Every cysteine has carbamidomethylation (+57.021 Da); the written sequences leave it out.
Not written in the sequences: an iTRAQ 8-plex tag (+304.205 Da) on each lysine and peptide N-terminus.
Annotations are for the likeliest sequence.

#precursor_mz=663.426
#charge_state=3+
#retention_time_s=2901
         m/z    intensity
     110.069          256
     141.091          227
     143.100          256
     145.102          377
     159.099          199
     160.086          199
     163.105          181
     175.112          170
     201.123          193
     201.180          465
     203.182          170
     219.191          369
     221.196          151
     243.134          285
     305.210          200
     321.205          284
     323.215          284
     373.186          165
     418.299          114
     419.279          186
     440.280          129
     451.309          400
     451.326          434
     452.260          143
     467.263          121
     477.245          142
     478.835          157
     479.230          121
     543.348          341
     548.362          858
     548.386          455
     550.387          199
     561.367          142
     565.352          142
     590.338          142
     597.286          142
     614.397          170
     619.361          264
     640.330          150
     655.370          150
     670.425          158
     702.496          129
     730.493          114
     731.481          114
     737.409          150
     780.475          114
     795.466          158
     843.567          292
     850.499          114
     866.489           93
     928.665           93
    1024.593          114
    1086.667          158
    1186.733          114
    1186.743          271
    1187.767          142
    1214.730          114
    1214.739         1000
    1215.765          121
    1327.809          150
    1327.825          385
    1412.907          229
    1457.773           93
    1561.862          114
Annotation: 1214.739 b8; 548.362 y2; 451.326 y1; 1327.825 b9; 543.348 b7(2+); 843.567 b5; 1186.743 a8; 305.210 intact tag; 614.397 b3-17; 670.425 y9-18(2+); 478.835 b6(2+); 702.496 a4; 730.493 b4
Plausible peptides:
  RGIVLLEELLPK (near certain)
Chemical formula: C78[13C]14H162N22[15N]2O23; Matched intensity: 32%; Backbone bonds with an ion: 8 of 11; Organism: Mus musculus; Residues the ladder does not order: R1-V4

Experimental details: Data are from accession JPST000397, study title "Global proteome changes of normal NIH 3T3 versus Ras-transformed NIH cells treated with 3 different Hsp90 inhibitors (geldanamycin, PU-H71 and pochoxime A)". Species: Mus musculus. An isogenic pair of normal and Ras-transformed NIH-3T3 mouse fibroblasts was used to test how three chemically different Hsp90 inhibitors (geldanamycin, PU-H71, pochoxime A) change the proteome, and whether transformed cells are more sensitive. Cells were treated at IC25 doses or with DMSO for 24 h, and the eight conditions were multiplexed with iTRAQ 8-plex in three biological experiments, each fractionated before LC-MS/MS. Experimental condition: material: cultured fibroblast cells; time: 24 h treatment; medium: DMEM with 10% fetal bovine serum; mixed in run: normal NIH-3T3 and Ras-transformed NIH-3T3 cells treated with vehicle (DMSO), geldanamycin, PU-H71 or pochoxime A. Proteins were proteolysed with trypsin. Data acquired on TripleTOF 5600.